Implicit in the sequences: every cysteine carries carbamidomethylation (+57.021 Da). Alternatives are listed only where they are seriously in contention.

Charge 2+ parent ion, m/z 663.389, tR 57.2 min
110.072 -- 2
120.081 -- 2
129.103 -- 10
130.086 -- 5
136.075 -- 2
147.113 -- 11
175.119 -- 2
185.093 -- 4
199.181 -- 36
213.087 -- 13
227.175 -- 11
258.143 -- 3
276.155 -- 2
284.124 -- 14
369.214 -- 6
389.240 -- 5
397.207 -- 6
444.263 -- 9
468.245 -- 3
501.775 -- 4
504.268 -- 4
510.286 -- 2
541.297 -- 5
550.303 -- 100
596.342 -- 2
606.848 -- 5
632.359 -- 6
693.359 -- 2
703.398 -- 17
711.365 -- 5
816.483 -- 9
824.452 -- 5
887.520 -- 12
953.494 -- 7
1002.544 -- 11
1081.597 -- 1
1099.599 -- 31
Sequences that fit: {"LLPDAIAKDIEK": "firm, 99%"}
Modifications: none | Elemental formula: C60H104N14O19 | Backbone bonds with an ion: 11 of 11 | Source protein: Small ribosomal subunit protein eS1 (100115751, A0A7M7LJ09) | Position in protein: 191-202 | Observed mass: 1324.763 Da | Order not shown by the fragments: none
Identified fragments: 550.303: y10(2+), 199.181: a2, 1099.599: y10, 703.398: y6, 284.124: int(PDA), 213.087: int(PD), 887.520: y8, 227.175: b2, 147.113: y1, 1002.544: y9, 129.103: y1-H2O, 816.483: y7, 444.263: y8(2+), 632.359: y5, 397.207: int(LPDA), 389.240: y3, 606.848: y11(2+), 130.086: y1-NH3, 541.297: y10-H2O(2+), 185.093: int(PD-CO), 504.268: y4, 501.775: y9(2+), 258.143: y2-H2O, 468.245: int(PDAIA), 276.155: y2, 596.342: int(PDAIAK), 1081.597: y10-H2O

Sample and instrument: Origin (species): Nasonia vitripennis. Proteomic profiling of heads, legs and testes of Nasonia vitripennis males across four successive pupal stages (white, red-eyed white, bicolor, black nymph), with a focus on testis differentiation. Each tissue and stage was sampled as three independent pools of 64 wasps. Digestion: trypsin. Run on Q Exactive HF.